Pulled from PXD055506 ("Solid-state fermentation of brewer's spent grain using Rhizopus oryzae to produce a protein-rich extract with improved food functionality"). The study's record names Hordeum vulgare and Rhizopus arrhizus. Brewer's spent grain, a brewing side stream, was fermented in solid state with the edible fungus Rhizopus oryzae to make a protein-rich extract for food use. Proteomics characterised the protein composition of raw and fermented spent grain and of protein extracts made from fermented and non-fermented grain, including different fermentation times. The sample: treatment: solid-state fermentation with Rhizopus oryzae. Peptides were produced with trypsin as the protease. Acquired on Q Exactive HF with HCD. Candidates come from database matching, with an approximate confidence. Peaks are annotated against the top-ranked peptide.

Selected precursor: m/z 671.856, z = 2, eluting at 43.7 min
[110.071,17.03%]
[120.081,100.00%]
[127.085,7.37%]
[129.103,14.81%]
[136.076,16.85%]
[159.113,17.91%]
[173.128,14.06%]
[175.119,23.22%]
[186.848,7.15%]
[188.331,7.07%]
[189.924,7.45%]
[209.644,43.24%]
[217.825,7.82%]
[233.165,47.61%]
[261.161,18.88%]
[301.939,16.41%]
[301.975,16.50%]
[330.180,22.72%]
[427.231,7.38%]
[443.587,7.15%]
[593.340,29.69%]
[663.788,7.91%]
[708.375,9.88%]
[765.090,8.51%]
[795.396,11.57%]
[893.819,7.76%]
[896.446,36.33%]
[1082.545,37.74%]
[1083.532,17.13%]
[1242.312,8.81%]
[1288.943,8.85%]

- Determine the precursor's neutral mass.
  A neutral mass of 1341.697 Da follows from (m/z − 1.00728) × 2.

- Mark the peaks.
  imm F at 120.081 | a2 at 233.165 | y10 at 1082.545 | y8 at 896.446 | y5 at 593.340 | y1 at 175.119 | b3-H2O at 330.180 | b2 at 261.161 | y7 at 795.396 | y6 at 708.375

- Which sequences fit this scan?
  1. LFSVTSDSFALR - 99%